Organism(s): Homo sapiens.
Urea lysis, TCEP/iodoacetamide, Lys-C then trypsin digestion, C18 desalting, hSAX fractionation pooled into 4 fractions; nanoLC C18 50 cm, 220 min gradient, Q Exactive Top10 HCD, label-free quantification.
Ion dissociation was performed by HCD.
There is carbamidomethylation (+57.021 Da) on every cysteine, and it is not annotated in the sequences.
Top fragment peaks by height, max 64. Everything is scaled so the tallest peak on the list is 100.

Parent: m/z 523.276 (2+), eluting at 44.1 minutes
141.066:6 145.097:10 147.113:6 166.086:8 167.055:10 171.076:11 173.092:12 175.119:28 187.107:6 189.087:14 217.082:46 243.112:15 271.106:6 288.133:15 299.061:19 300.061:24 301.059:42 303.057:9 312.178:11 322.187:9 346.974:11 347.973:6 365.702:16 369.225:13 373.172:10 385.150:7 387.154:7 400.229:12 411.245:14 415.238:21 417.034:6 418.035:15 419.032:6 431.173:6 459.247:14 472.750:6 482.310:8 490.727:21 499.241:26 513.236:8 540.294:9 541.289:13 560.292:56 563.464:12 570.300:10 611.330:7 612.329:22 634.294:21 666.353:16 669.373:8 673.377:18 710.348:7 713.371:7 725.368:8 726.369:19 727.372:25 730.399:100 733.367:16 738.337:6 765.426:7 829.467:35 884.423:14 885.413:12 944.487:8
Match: TDVGITHFR (confidence 0.99)
Elemental formula: C46H72N14O14
Explained intensity: 39%
Cleavages seen: 8 of 8
Organism: Homo sapiens
Measured neutral mass: 1044.537 Da
Peak annotations: 175.119 is y1; 189.087 is a2; 217.082 is b2; 322.187 is y2; 365.702 is y6^2+; 373.172 is b4; 415.238 is y7^2+; 459.247 is y3; 472.750 is y8^2+; 560.292 is y4; 673.377 is y5; 713.371 is y6-NH3; 730.399 is y6; 829.467 is y7; 944.487 is y8